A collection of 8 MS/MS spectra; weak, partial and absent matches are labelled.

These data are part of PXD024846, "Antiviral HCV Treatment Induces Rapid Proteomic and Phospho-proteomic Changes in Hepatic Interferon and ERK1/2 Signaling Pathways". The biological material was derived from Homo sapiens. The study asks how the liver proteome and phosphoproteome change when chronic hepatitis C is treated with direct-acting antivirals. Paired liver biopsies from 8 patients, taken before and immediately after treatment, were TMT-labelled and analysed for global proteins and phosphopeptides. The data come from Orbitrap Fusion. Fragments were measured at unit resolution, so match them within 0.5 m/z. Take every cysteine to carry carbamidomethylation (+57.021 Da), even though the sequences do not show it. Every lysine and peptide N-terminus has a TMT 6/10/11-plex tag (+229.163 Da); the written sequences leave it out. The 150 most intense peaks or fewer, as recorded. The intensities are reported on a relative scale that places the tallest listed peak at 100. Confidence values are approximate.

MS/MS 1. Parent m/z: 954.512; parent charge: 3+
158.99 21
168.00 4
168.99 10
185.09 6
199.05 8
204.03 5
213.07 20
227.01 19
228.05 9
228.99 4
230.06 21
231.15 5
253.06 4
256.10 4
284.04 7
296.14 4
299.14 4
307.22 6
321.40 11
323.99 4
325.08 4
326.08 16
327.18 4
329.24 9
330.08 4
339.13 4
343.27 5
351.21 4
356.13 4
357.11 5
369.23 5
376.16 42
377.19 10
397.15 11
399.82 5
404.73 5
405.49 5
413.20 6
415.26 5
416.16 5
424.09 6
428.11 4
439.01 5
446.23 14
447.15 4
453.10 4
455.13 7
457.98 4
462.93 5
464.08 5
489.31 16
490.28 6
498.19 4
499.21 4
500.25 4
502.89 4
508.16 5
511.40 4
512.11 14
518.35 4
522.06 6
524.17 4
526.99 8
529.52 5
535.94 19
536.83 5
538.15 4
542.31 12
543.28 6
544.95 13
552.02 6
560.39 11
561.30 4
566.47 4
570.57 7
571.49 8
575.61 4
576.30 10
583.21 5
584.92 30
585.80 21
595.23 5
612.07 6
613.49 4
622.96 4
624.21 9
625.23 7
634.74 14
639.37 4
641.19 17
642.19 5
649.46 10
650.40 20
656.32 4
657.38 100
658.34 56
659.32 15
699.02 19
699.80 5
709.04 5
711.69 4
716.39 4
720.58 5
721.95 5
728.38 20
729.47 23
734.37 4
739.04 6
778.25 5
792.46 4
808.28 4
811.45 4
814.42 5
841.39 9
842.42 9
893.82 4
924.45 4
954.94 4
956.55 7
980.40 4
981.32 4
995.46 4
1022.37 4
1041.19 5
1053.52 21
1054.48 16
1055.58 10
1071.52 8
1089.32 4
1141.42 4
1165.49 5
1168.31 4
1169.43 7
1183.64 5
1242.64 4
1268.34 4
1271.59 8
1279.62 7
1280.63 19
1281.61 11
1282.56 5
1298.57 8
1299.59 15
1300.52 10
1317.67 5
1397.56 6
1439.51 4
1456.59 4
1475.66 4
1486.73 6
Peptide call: RS(ph)SVSTIQVEWPEPDLAPAIK
Chance of being right: 0.45
Next best: RSSVST(ph)IQVEWPEPDLAPAIK, probability 0.30; RSSVS(ph)TIQVEWPEPDLAPAIK, probability 0.15; RSS(ph)VSTIQVEWPEPDLAPAIK, probability 0.10
Fragment annotation, taking the likeliest candidate: Imm-W at 158.99 | b4-H3PO4^2 at 321.40 | y4^2 at 329.24 | y1 at 376.16 | y1 13C at 377.19 | b6-H3PO4^2 at 415.26 | y2 at 489.31 | y2 13C at 490.28 | b8-H3PO4^2 at 535.94 | y3-H2O or b3-H3PO4 at 542.31 | y3 at 560.39 | y3 13C at 561.30 | b8^2 at 584.92 | b9^2 at 634.74 | y4-H2O at 639.37 | y4 at 657.38 | y4 13C at 658.34 | b10^2 at 699.02 | y5 or b5-H3PO4 at 728.38 | b5-H2O at 808.28 | y6 at 841.39 | y7 at 956.55 | y8 at 1053.52 | y8 13C at 1054.48 | y10 at 1279.62

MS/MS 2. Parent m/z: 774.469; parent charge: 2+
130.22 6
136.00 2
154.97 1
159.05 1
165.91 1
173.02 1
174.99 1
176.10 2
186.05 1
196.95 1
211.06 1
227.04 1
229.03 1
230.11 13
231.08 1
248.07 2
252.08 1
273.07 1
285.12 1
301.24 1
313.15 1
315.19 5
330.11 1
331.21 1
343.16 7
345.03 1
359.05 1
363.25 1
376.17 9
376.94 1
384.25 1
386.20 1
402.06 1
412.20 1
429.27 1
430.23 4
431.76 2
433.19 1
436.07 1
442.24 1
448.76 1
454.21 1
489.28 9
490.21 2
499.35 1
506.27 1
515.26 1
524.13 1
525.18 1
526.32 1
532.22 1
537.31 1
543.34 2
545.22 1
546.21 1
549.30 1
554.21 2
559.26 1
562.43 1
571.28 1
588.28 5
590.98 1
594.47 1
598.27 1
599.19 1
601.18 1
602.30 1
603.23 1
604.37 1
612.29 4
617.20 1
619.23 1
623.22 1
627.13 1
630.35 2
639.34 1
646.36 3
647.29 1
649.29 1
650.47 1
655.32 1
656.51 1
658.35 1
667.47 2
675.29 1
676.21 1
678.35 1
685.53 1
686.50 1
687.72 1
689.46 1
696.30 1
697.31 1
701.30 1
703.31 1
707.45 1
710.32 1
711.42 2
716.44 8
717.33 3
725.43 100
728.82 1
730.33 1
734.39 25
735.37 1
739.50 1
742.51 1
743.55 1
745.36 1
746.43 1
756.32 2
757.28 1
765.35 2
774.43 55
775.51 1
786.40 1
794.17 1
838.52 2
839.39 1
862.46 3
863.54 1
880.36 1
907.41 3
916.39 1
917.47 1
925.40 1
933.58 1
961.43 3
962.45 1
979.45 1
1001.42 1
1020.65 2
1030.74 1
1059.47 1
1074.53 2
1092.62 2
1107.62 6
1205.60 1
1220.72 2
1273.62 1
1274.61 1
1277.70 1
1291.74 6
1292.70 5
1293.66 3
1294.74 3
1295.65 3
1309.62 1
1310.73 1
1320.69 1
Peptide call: ISLS(ph)LHVLK
Chance of being right: 0.99
Next best: n/a
Mods: phosphorylation on S4
Share of listed intensity explained: 16%
Bond coverage: 7 of 8
Fragment annotation: a1 at 315.19 | b1 at 343.16 | y1 at 376.17 | b2 at 430.23 | b6-H3PO4^2 at 431.76 | y2 at 489.28 | y2 13C at 490.21 | b3 at 543.34 | y3 at 588.28 | b4-H3PO4 at 612.29 | y5 at 838.52 | y5 13C at 839.39 | b6-H3PO4 at 862.46 | b6-H3PO4 13C at 863.54 | y6-H3PO4 at 907.41 | b7-H3PO4 at 961.43 | b7-H3PO4 13C at 962.45 | y8-H3PO4 at 1107.62

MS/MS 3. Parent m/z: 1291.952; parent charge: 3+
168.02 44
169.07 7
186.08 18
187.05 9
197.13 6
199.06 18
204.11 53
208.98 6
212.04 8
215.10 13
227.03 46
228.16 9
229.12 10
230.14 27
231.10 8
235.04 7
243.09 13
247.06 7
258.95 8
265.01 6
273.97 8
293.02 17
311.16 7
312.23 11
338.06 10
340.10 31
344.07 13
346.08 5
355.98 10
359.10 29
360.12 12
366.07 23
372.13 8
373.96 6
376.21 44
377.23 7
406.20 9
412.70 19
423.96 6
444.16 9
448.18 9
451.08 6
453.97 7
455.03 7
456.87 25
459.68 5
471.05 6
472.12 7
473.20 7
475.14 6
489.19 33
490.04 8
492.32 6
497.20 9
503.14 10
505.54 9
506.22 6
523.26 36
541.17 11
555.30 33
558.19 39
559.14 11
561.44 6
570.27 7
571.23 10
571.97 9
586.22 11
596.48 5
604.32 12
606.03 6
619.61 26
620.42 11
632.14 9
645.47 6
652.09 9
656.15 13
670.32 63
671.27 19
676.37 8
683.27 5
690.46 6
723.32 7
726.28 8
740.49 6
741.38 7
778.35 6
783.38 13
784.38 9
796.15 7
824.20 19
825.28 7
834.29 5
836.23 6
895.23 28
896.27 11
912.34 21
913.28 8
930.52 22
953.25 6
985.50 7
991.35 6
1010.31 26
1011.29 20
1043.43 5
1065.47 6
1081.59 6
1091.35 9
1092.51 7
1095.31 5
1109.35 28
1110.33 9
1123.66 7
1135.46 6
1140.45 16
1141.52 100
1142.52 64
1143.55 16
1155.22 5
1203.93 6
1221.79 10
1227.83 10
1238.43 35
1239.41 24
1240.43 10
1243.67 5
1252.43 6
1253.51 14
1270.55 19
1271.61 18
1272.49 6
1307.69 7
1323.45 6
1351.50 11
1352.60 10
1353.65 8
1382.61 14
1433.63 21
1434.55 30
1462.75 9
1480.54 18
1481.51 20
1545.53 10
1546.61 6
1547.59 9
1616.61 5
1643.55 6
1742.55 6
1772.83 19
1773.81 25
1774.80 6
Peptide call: GSDS(ph)PAADVEIEYVTEEPEIYEPNFIFFK
Chance of being right: 0.98
Next best: n/a
Mods: phosphorylation on S4
Share of listed intensity explained: 45%
Bond coverage: 19 of 28
Fragment annotation: a2 at 346.08 | y1 at 376.21 | y1 13C at 377.23 | b3 at 489.19 | b3 13C at 490.04 | y2 at 523.26 | b9^2 at 555.30 | b4-H3PO4 at 558.19 | b4-H3PO4 13C at 559.14 | b4 at 656.15 | y3 at 670.32 | y3 13C at 671.27 | b6-H3PO4 at 726.28 | y4 at 783.38 | b6 at 824.20 | b6 13C at 825.28 | b7 at 895.23 | b7 13C at 896.27 | b8-H3PO4 at 912.34 | y5 at 930.52 | b8 at 1010.31 | b8 13C at 1011.29 | b9-H2O at 1091.35 | b9-H2O 13C at 1092.51 | b9 at 1109.35 | b9 13C at 1110.33 | y7-H2O at 1123.66 | b10-H3PO4 at 1140.45 | y7 at 1141.52 | y7 13C at 1142.52 | b10 at 1238.43 | b10 13C at 1239.41 | y8 at 1270.55 | y8 13C at 1271.61 | b11 at 1351.50 | b11 13C at 1352.60 | b12-H3PO4 at 1382.61 | y9 at 1433.63 | b12 at 1480.54 | b13 at 1643.55 | y12 at 1772.83 | y12 13C at 1773.81

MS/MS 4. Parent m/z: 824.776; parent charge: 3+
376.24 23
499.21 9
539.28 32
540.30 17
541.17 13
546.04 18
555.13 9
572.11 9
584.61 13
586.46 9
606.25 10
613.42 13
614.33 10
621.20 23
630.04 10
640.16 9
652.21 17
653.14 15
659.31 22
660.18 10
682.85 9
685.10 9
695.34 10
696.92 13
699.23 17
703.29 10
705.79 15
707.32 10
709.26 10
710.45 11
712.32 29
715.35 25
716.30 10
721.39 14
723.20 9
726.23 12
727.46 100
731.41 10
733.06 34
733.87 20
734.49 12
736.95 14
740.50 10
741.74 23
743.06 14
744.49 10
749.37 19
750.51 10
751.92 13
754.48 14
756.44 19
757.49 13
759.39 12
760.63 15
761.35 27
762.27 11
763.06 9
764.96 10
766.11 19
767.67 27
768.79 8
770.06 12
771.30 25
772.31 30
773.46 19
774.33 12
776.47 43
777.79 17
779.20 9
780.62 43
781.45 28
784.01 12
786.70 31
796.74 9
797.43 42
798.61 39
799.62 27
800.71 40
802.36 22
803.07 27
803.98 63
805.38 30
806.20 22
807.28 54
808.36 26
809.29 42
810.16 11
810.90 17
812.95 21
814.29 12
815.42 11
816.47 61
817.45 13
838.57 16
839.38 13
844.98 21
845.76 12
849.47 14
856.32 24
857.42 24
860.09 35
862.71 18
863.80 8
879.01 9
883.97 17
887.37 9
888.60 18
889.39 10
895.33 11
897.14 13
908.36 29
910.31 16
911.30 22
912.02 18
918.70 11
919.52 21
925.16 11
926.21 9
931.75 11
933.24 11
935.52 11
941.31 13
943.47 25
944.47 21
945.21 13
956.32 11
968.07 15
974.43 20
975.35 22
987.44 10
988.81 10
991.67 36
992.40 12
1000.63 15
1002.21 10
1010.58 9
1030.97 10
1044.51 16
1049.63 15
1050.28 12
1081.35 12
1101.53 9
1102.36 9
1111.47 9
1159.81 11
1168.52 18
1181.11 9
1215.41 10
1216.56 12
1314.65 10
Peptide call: HYS(ph)VVLPTVSHSGFLYK
Chance of being right: 0.45
Next best: HYSVVLPTVS(ph)HSGFLYK, probability 0.40; HYSVVLPT(ph)VSHSGFLYK, probability 0.05
Fragment annotation, taking the likeliest candidate: y1 at 376.24 | y2 at 539.28 | y8^2 at 584.61 | y11^2 at 733.06 | b5-H3PO4 at 797.43 | b12^2 at 809.29 | y14^2 at 888.60 | b5 at 895.33 | y6 at 943.47

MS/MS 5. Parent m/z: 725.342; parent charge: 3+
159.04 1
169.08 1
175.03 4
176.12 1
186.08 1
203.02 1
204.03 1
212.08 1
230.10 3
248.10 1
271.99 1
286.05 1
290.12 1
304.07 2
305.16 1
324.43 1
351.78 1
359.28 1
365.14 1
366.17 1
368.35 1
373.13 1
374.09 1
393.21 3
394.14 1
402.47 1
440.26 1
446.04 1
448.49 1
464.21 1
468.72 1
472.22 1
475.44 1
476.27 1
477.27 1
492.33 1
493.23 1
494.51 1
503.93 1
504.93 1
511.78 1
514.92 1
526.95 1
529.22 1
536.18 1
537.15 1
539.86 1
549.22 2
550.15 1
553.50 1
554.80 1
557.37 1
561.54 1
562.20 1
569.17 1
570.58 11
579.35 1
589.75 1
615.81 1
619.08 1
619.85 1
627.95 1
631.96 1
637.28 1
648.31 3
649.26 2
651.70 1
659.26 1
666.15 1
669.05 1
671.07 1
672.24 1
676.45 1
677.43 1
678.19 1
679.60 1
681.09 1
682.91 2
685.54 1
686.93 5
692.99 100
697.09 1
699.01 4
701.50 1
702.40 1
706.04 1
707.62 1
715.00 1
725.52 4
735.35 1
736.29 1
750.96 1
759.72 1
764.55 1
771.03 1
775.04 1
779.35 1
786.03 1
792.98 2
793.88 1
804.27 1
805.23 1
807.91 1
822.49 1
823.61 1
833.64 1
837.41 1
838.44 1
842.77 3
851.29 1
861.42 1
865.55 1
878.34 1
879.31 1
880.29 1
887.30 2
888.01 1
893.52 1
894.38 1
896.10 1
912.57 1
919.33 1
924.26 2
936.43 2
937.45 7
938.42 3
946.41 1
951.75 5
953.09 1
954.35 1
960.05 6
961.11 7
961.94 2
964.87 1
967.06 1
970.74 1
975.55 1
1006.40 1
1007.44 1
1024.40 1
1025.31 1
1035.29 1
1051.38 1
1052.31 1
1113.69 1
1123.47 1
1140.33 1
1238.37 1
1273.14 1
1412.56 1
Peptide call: YVGVSSDSVGGFRYS(ph)ER
Chance of being right: 0.50
Next best: YVGVSSDS(ph)VGGFRYSER, probability 0.45
Fragment annotation, taking the likeliest candidate: y1 at 175.03 | y2 at 304.07 | b1 at 393.21 | b1 13C at 394.14 | y10-H3PO4^2 at 570.58 | b4 at 648.31 | y15-H3PO4^2 at 792.98 | b15-H3PO4^2 at 887.30 | b15^2 at 936.43 | b7 at 937.45 | b7 13C at 938.42 | b16-H3PO4^2 at 951.75

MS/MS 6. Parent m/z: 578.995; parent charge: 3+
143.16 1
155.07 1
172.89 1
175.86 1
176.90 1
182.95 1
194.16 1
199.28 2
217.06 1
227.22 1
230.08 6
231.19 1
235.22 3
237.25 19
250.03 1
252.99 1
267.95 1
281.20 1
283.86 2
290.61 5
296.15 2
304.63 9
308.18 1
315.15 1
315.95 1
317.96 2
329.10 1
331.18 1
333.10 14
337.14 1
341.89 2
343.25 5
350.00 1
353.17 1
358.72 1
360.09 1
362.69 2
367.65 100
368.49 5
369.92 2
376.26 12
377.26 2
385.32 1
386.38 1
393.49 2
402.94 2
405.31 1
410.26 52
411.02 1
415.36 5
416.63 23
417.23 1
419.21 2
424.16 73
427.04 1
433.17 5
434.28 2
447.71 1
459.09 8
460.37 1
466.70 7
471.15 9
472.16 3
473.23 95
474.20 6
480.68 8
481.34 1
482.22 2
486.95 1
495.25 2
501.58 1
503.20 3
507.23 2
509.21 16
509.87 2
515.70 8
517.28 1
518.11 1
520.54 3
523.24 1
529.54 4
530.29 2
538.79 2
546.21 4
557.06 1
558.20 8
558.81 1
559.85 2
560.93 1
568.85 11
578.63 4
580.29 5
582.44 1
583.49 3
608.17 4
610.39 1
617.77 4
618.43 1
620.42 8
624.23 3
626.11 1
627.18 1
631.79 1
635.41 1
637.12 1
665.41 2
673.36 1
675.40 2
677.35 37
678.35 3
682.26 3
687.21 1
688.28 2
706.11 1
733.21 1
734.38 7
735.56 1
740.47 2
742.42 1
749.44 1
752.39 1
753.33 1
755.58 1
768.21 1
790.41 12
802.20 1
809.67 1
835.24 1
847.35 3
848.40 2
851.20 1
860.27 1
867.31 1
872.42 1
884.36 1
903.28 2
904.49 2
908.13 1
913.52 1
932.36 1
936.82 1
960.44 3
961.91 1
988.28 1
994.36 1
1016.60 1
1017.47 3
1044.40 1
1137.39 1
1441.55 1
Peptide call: LQHGS(ph)ILGFPK
Chance of being right: 0.99
Next best: n/a
Mods: phosphorylation on S5
Share of listed intensity explained: 64%
Bond coverage: 10 of 10
Fragment annotation: y2^2 at 237.25 | b3^2 at 304.63 | b4^2 at 333.10 | b1 at 343.25 | b5-H3PO4^2 at 367.65 | y1 at 376.26 | y1 13C at 377.26 | b5^2 at 416.63 | b6-H3PO4^2 at 424.16 | b2 at 471.15 | b2 13C at 472.16 | y2 at 473.23 | y2 13C at 474.20 | b7-H3PO4^2 at 480.68 | b8-H3PO4^2 at 509.21 | b8^2 at 558.20 | b3 at 608.17 | y3 at 620.42 | b4 at 665.41 | y4 at 677.35 | y4 13C at 678.35 | b5-H3PO4 at 734.38 | b5-H3PO4 13C at 735.56 | y5 at 790.41 | b6-H3PO4 at 847.35 | b6-H3PO4 13C at 848.40 | b7-H3PO4 at 960.44 | b8-H3PO4 at 1017.47

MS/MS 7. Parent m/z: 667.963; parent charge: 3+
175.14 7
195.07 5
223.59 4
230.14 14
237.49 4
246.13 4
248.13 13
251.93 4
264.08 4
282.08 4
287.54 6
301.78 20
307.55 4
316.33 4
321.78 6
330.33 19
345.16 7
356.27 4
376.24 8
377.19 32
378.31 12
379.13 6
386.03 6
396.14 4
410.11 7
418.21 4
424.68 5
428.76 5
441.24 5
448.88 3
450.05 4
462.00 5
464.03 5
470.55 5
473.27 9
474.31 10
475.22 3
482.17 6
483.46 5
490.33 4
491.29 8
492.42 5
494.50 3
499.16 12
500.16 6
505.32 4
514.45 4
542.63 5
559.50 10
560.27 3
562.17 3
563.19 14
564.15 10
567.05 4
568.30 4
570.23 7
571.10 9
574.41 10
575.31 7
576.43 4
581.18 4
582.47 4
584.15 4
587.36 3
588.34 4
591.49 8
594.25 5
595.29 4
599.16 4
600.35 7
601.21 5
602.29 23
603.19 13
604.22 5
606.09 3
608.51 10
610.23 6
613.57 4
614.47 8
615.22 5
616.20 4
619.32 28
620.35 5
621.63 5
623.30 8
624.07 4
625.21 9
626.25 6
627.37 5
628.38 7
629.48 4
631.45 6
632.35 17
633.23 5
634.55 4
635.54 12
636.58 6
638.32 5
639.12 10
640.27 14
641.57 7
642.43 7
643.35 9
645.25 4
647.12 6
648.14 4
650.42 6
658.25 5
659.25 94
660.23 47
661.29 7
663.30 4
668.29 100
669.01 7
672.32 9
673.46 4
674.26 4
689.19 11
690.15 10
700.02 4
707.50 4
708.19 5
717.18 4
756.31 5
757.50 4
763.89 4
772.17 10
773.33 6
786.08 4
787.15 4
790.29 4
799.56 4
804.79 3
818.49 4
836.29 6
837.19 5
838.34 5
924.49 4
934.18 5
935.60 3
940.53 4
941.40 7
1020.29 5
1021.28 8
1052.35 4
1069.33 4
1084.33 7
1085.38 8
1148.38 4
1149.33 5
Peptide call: FPQGPPSQM(ox)GS(ph)PM(ox)GSR
Chance of being right: 0.80
Next best: FPQGPPSQM(ox)GSPM(ox)GS(ph)R, probability 0.15
Fragment annotation, taking the likeliest candidate: y1 at 175.14 | b3^2 at 301.78 | b4^2 at 330.33 | b1 at 377.19 | b2 at 474.31 | b2 13C at 475.22 | y5 at 563.19 | b3 at 602.29 | b9^2 at 608.51 | y12-H3PO4^2 at 623.30 | precursor-H3PO4^3 at 635.54 | b4 at 659.25 | b4 13C at 660.23 | y12^2 at 672.32 | y7-H3PO4 at 689.19 | y7 at 787.15 | y8 at 934.18 | b7 at 940.53 | y11-H3PO4 at 1148.38 | y10 at 1149.33

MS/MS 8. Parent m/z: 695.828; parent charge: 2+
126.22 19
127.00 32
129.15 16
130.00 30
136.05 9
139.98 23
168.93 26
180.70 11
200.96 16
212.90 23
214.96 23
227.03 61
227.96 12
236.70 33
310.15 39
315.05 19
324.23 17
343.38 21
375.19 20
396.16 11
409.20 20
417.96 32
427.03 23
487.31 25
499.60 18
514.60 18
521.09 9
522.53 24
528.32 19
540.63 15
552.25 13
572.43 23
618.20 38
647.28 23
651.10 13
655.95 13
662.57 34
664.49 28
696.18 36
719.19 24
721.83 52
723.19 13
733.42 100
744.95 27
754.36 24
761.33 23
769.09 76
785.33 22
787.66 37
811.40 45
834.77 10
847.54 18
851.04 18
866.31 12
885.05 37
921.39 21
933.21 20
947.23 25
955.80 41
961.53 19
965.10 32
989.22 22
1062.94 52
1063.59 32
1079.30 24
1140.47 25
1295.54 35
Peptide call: not identified